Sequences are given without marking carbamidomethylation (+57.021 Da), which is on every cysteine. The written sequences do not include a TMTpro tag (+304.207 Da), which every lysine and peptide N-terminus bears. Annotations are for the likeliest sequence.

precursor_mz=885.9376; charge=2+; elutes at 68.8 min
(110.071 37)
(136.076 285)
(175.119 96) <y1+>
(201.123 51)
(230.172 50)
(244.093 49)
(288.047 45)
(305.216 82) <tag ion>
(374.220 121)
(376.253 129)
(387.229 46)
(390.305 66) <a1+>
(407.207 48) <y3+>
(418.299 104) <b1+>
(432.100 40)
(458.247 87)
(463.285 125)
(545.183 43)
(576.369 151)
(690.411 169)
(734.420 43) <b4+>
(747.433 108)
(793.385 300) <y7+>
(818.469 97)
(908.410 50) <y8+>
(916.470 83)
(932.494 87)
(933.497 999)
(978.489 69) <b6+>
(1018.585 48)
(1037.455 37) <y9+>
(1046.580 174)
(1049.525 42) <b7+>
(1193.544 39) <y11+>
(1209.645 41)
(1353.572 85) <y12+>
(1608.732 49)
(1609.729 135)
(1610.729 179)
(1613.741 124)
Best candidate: ICGVEDAVSEMTR (99%)
Modifications: only the fixed ones
Error: -0.3 ppm
Cleavages seen: 8 of 12
Protein match: Phosphoserine phosphatase (PSPH, P78330)
Protein positions: 37-49
Stretches of unproven order: G3-V4, V8-E10, M11-T12

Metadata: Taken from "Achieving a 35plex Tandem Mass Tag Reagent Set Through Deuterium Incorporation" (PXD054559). This one is from Homo sapiens. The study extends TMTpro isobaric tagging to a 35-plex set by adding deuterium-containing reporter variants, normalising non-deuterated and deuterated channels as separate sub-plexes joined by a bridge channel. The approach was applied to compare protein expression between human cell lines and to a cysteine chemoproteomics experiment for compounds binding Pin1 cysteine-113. Sample conditions: material: cells. Proteins were subjected to digestion with trypsin. Fragmentation used: HCD.